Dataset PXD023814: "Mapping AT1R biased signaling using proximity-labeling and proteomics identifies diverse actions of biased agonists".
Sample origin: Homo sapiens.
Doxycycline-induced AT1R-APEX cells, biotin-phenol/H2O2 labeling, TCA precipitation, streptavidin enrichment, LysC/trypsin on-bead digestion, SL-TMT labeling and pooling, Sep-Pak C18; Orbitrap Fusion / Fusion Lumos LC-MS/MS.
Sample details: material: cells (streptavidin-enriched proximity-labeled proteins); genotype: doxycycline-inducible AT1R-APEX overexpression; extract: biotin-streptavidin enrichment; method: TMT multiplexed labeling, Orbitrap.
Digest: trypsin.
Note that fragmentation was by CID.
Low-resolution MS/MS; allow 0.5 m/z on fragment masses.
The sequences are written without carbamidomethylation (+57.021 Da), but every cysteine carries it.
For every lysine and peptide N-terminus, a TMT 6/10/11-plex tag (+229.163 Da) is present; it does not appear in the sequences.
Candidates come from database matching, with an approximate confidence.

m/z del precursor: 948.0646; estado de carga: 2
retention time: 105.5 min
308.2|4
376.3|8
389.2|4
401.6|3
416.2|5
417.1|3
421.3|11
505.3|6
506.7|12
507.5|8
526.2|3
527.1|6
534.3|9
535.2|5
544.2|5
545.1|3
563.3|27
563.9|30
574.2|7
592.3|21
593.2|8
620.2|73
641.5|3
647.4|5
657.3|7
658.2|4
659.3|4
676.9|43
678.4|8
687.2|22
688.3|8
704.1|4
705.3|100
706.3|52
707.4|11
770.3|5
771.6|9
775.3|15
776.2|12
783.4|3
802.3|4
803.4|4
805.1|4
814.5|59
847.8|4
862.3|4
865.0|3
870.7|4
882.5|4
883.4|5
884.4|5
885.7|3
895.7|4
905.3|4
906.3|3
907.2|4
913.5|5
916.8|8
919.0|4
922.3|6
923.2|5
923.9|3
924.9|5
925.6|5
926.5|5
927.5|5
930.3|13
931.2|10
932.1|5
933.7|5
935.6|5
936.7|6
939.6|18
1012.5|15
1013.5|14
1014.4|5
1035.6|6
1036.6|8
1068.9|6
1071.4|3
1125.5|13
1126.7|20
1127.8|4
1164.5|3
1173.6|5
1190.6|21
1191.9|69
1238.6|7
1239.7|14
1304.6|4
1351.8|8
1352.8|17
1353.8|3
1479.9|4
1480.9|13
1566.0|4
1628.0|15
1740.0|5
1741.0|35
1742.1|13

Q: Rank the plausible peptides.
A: TSSSIPPIILLQFLH
Probability: 99%

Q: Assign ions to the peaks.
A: 416.2 is y3 | 505.3 is b3 | 526.2 is y4-H2O | 527.1 is y4-NH3 | 544.2 is y4 | 574.2 is b4-H2O | 592.3 is b4 | 593.2 is b4 iso1 | 657.3 is y5 | 658.2 is y5 iso1 | 687.2 is b5-H2O | 688.3 is b5-H2O iso1 | 705.3 is b5 | 706.3 is b5 iso1 | 770.3 is y6 | 802.3 is b6 | 883.4 is y7 | 1012.5 is b8 | 1125.5 is b9 | 1173.6 is y10-NH3 | 1190.6 is y10 | 1238.6 is b10 | 1351.8 is b11 | 1479.9 is b12 | 1740.0 is b14